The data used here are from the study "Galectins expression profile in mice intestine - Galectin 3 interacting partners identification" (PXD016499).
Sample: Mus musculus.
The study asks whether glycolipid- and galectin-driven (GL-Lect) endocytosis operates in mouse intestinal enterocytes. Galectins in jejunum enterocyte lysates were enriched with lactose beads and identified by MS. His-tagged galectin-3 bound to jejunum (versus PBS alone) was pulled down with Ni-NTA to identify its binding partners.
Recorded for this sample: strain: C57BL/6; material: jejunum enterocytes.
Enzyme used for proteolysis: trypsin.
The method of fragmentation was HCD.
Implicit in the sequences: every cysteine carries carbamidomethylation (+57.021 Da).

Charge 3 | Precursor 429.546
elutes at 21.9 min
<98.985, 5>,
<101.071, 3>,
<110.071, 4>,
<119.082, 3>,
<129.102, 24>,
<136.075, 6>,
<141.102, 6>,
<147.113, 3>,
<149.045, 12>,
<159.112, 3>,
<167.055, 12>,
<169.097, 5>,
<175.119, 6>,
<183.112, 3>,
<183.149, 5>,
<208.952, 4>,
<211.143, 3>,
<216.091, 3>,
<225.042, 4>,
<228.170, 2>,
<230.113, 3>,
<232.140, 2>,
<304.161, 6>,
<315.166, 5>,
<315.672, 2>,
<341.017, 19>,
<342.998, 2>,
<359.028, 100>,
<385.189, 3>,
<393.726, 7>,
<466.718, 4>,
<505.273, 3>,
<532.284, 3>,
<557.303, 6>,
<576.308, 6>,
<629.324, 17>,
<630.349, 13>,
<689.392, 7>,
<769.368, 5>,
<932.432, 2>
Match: APSVYGGAGGHGTR
Confidence: 65%
Alternatives: other 35%
Observed mass: 1285.616 Da
Assignments:
110.071	immonium H
136.075	immonium Y
141.102	a2
169.097	b2
175.119	y1
385.189	y9++
466.718	y10++
769.368	y9
932.432	y10